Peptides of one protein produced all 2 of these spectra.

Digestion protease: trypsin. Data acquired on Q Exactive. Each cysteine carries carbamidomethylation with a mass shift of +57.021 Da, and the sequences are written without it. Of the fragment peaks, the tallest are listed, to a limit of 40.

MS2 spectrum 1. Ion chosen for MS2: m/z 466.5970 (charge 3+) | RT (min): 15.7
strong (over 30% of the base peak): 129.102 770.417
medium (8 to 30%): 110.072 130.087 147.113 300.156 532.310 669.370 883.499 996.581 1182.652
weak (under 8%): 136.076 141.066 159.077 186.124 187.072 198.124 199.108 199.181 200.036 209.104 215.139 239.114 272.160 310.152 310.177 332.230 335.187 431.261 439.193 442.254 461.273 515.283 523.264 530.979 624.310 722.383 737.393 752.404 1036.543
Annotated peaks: {"147.113": "y(1) +K", "332.230": "y(3) +GK", "461.273": "y(4) +E", "532.310": "y(5) +A", "669.370": "y(6) +H", "335.187": "y(6)++", "770.417": "y(7) +T", "883.499": "y(8) +I", "442.254": "y(8)++", "996.581": "y(9) +I", "1182.652": "y(11) +GE", "515.283": "b(5)", "129.102": "y(1)-H2O", "130.087": "y(1)-NH3", "752.404": "y(7)-H2O", "198.124": "b(2)-H2O", "199.108": "b(2)-NH3", "159.077": "internal-GE-CO", "186.124": "internal-KG", "187.072": "internal-GE", "209.104": "internal-HA", "215.139": "internal-IT", "239.114": "internal-TH", "300.156": "internal-GEI", "310.152": "internal-THA", "439.193": "internal-THAE", "110.072": "imm. H"}
Proposed peptide: SKGEIITHAEGKK
Confidence: 99%

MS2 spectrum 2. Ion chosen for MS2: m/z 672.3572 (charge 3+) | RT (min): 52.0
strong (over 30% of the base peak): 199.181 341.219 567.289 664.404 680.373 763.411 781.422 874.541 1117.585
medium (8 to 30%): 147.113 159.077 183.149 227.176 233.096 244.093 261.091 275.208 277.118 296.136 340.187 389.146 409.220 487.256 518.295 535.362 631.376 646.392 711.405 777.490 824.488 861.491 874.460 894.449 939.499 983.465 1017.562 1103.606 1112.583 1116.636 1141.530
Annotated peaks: {"147.113": "y(1) +K", "275.208": "y(2) +K", "535.362": "y(4) +FI", "664.404": "y(5) +E", "777.490": "y(6) +I", "874.541": "y(7) +P", "1103.606": "y(9) +ND", "159.077": "b(2) +SA", "567.289": "b(6)", "680.373": "b(7) +I", "781.422": "b(8) +T", "1141.530": "b(11) +MND", "646.392": "y(5)-H2O", "763.411": "b(8)-H2O", "894.449": "b(9)-H2O", "233.096": "internal-TM", "277.118": "internal-EF", "296.136": "internal-SHA", "340.187": "internal-PIE", "409.220": "internal-AISH", "487.256": "internal-PIEF", "518.295": "internal-EFIK"}
Proposed peptide: SAISHAITMNDPIEFIKK
Confidence: 90%

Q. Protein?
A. 5'-nucleotidase SurE (surE, A0A0B7GWE1, Treponema phagedenis).

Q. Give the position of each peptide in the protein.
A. SAISHAITMNDPIEFIKK (39-56), SKGEIITHAEGKK (184-196).

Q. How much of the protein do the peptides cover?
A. 13% (31 of 246 residues).